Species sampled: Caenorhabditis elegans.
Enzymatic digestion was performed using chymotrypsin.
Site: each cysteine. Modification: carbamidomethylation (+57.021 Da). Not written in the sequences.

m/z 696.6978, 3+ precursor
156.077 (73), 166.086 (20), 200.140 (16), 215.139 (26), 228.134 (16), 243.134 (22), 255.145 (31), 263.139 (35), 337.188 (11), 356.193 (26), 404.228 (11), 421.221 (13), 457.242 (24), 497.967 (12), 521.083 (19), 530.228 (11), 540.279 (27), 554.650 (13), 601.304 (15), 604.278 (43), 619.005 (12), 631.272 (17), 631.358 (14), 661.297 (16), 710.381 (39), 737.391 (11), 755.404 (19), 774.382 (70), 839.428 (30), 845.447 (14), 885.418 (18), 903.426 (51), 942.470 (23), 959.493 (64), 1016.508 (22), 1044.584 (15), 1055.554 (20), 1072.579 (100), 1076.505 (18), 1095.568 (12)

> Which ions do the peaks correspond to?
1072.579 is b10, 156.077 is y1, 774.382 is y7, 959.493 is b9, 903.426 is y8, 604.278 is y5, 710.381 is y7-CH4SO, 255.145 is y2, 839.428 is y8-CH4SO, 540.279 is y5-CH4SO, 215.139 is IE-CO internal, 356.193 is y3, 457.242 is y4, 942.470 is b9-NH3, 243.134 is IE internal, 1016.508 is y9, 1055.554 is b10-NH3, 755.404 is b7, 885.418 is y8-H2O, 228.134 is IN internal, 200.140 is b2, 1044.584 is a10, 737.391 is b7-H2O

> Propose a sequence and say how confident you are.
AKVINDNFGIIEGLM[+15.9949]TTVH (0.99)